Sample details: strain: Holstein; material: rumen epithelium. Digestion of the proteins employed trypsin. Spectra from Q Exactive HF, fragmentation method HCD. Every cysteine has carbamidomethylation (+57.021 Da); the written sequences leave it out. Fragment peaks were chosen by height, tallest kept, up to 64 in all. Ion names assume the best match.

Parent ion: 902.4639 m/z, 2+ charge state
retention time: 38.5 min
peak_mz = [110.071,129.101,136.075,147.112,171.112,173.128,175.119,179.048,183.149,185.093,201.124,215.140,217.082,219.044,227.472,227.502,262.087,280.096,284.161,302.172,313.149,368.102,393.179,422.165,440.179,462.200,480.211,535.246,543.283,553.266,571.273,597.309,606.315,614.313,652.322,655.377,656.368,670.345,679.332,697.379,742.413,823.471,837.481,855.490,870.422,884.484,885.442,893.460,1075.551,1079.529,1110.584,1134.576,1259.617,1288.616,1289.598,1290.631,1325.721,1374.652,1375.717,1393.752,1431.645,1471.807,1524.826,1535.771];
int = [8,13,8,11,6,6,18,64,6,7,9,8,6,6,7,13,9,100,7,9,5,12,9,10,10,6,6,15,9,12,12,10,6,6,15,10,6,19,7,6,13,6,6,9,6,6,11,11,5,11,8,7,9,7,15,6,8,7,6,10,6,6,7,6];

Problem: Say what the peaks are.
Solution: y1 +C at 179.048 | y2 +T at 280.096 | y3 +L at 393.179 | y4 +S at 480.211 | y10 at 1134.576 | b2 +ES at 217.082 | b6 at 571.273 | b7 +V at 670.345 | b11 at 1110.584 | b12²⁺ +T at 606.315 | b15 +LSL at 1524.826 | y2-H2O at 262.087 | y4-H2O at 462.200 | b5-H2O at 440.179 | b6-H2O at 553.266 | b7-H2O at 652.322 | b12-H2O²⁺ at 597.309 | b14-H2O at 1393.752 | b14-H2O²⁺ at 697.379 | parent-H2O²⁺ at 893.460 | int. SL-CO at 173.128 | int. PS at 185.093 | int. SL at 201.124 | int. TL at 215.140 | int. TLS-H2O at 284.161 | int. TLS at 302.172 | int. PSQ at 313.149 | int. PSQTLS at 614.313

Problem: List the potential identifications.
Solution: ESGPSLVKPSQTLSLTC
Confidence: 0.99

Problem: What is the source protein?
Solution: Ig-like domain-containing protein (A5D7Q2), residues 25 to 41; it is shared, with other genes numbering 57.

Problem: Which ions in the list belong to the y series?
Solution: y1, y2, y3, y4 and y10.

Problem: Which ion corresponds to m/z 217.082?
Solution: m/z 217.082 is due to b2, that is, the first 2 residues (ES), charge 1+.

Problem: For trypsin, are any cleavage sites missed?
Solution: Missed cleavages: none.